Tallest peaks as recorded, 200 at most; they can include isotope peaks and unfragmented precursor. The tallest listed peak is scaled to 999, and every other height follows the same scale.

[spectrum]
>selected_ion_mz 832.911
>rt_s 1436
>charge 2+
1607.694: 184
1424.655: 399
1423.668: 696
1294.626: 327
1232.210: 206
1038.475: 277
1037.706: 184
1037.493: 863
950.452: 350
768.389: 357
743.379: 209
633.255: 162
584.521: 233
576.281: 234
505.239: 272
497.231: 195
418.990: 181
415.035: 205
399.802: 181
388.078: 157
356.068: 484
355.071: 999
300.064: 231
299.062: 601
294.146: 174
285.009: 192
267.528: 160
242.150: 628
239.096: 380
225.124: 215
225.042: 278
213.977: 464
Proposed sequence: LQEGSLSSSK(+72.02)ASQDR
Posterior probability: 40%
Observed mass: 1663.807 Da
Peaks accounted for: y(9) 1037.49 | y(13) 1423.67 | b(2) 242.15 | y(8) 950.45 | y(12) 1294.63 | y(4) 505.24 | y(5) 576.28 | b(2)-NH3 225.12 | b(5)-H2O 497.23

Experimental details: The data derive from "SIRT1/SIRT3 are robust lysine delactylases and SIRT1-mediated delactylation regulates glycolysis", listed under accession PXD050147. Sample from Homo sapiens. Experimental condition: strain: HepG2; material: cells; health: hepatoblastoma; genotype: wild type; extract: lysine lactylation peptide enrichment (pan anti-Kla). Peptides were generated by digestion with trypsin. Tandem mass spectra were obtained on Q Exactive HF by means of HCD fragmentation.